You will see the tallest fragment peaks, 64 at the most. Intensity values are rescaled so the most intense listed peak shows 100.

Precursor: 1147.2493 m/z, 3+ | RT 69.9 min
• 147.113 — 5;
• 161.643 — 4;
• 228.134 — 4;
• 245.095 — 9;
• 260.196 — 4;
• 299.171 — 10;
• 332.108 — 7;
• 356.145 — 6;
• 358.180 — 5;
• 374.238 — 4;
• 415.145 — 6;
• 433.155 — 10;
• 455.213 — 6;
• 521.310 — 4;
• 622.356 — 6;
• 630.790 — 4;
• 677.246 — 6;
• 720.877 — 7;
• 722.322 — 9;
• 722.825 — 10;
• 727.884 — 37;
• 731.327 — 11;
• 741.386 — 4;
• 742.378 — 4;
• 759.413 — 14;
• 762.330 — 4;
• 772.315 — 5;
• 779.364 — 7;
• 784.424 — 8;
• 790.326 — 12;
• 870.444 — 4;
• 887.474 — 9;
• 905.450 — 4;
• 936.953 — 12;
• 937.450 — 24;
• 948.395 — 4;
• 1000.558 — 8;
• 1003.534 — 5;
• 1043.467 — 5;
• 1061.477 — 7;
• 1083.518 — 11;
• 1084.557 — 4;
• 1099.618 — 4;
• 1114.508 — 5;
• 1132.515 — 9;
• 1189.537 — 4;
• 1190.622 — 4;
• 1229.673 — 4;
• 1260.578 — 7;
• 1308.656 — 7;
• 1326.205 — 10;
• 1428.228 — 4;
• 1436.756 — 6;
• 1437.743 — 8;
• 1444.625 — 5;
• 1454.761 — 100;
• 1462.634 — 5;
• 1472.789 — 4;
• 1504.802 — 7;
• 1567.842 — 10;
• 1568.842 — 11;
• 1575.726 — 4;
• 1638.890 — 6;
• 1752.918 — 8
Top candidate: TN[+0.9840]DTPM[+15.9949]IGTLAGANSLLNALPEEVIQHTFNLK
How sure: probable
Other candidates: TN[+0.9840]DTP[+15.9949]MIGTLAGANSLLNALPEEVIQHTFNLK - unlikely
Mods: deamidation on N2 and oxidation on M6
Formula: C150H243N39O51S
Precursor error: -2.3 ppm
Intensity explained: 70%
Bond coverage: 22 of 31
Source protein: Glycinin G1 (GY1, P04776)
Interpreted peaks, taking the likeliest candidate: y_12 1454.761, y_12^2+ 727.884, y_6 759.413, b_7 790.326, y_13 isotope 1568.842, internal LNA 299.171, b_4 433.155, y_13 1567.842, y_7 887.474, b_11 1132.515, internal PM[+15.9949] 245.095, y_13^2+ 784.424, y_15 1752.918, y_12-NH3 1437.743, y_8 1000.558, b_3 332.108, b_13 1260.578, b_10 1061.477, y_12-H2O 1436.756, b_6 677.246, y_14 1638.890, internal PEE 356.145, y_5 622.356, internal PEEV 455.213, b_4-H2O 415.145, b_11-H2O 1114.508, b_7-H2O 772.315, internal PM[+15.9949]I 358.180, b_15-NH3 1444.625, y_1 147.113, b_10-H2O 1043.467, y_6-NH3 742.378, y_4 521.310, y_7-NH3 870.444, internal LN 228.134, y_2 260.196, y_3 374.238, y_9 1099.618, a_7 762.330, b_9 948.395, b_12 1189.537

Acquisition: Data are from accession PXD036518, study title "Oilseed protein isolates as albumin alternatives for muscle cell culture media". The sample: organism: Glycine max; material: soybean protein isolate; extract: alkaline extraction, acid precipitation, soluble at pH 7.2, ultrafiltration 3 kDa. The enzyme used for digestion was trypsin. MS2 spectra: HCD, acquired on Orbitrap Exploris 480.